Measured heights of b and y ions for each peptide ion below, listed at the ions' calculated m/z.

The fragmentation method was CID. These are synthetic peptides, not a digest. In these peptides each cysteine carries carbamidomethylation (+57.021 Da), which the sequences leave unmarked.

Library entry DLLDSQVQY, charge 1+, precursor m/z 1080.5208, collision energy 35
-----
342.202 [2] b3
409.208 [1] y3
457.229 [5] b4
537.267 [3] y4
544.261 [4] b5
624.299 [4] y5
672.320 [20] b6
739.326 [3] y6
771.388 [100] b7
852.410 [6] y7
899.447 [57] b8
-----

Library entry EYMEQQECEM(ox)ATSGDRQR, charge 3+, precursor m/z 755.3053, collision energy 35
-----
230.143 [1] y3++
293.113 [4] b2
316.167 [2] y5++
359.683 [5] y6++
410.207 [4] y7++
424.154 [1] b3
445.726 [6] y8++
519.243 [9] y9++
553.196 [2] b4
583.765 [12] y10++
631.327 [2] y5
663.780 [30] y11++
681.255 [3] b5
728.301 [69] y12++
792.331 [91] y13++
809.313 [1] b6
856.360 [100] y14++
920.881 [79] y15++
938.356 [1] b7
986.401 [48] y16++
-----

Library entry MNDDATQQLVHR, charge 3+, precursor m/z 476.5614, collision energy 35
-----
175.119 [2] y1
246.091 [4] b2
312.178 [3] y2
361.118 [2] b3
390.727 [2] y6++
411.246 [6] y3
441.251 [6] y7++
524.330 [4] y4
534.283 [11] y9++
591.797 [58] y10++
627.283 [1] b11++
648.818 [100] y11++
652.389 [3] y5
-----